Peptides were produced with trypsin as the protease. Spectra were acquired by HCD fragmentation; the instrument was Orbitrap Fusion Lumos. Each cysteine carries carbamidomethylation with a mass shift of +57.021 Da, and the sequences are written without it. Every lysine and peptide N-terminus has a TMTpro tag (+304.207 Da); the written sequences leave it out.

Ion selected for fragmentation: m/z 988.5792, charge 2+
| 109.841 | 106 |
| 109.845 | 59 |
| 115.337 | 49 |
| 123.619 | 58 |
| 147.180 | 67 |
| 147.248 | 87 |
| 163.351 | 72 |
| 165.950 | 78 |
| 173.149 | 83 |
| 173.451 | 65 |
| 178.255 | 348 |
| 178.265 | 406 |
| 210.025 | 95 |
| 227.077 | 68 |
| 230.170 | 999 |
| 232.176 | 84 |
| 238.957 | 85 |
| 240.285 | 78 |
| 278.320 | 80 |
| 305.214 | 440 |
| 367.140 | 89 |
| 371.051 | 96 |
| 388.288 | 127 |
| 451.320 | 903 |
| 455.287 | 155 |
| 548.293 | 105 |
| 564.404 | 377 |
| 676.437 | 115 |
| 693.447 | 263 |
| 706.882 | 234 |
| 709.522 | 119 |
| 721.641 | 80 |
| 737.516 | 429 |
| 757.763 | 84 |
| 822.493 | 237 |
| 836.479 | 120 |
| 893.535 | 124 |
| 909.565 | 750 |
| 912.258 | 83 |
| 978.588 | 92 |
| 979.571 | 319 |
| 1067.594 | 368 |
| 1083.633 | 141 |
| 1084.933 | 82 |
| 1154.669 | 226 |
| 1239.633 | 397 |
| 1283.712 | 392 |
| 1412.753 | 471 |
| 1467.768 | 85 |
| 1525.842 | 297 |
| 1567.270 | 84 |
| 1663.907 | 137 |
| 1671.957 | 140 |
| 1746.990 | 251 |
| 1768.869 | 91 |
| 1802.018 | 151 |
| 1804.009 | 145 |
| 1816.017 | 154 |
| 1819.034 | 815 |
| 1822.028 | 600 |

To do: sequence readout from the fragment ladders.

Taking the precursor at m/z 988.5792 with its charge of 2+, we get a neutral mass of 1975.144 Da.

Reading from the C-terminal end, the y series starts at water plus a proton (19.018):
y1 451.320: +432.302 = K(+304.21)
y2 564.404: +113.084 = L/I
y3 693.447: +129.043 = E
y4 822.493: +129.046 = E
y5 893.535: +71.042 = A
y7 1067.594: +174.059 = maybe S + S
y9 1239.633: +172.039 = a gap that could be D + G
Remaining mass between the last y ion and MH+: 736.52 = K(+304.21) with the terminal +304.21

Beginning at a proton (1.007), read the b ions from the N-terminus:
b1 737.516: +736.509 = K(+304.21) with the terminal +304.21
b3 909.565: +172.049 = a gap that could be D + G
b5 1083.633: +174.068 = maybe S + S
b6 1154.669: +71.036 = A
b7 1283.712: +129.043 = E
b8 1412.753: +129.041 = E
b9 1525.842: +113.089 = L/I
From: last b ion; to: whole peptide (MH+ - H2O); difference: 432.30 = K(+304.21)

Combined: K<gap 172.049><gap 174.068>AEELK. These steps give only the mass of each gap. I and L are not distinguished.

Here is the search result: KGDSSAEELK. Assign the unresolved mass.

The gap of 172.049 is GD, calculated 172.048.
The gap of 174.068 is SS, calculated 174.064.
The whole peptide comes to 1975.141 Da, against 1975.144 measured.

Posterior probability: 99%
Fragment assignments:
451.320 → y1
564.404 → y2
693.447 → y3
822.493 → y4
893.535 → y5
1067.594 → y7
1239.633 → y9
737.516 → b1
909.565 → b3
1083.633 → b5
1154.669 → b6
1283.712 → b7
1412.753 → b8
706.882 → b8++
1525.842 → b9
978.588 → b4-H2O
709.522 → a1
979.571 → parent-H2O++
305.214 → whole tag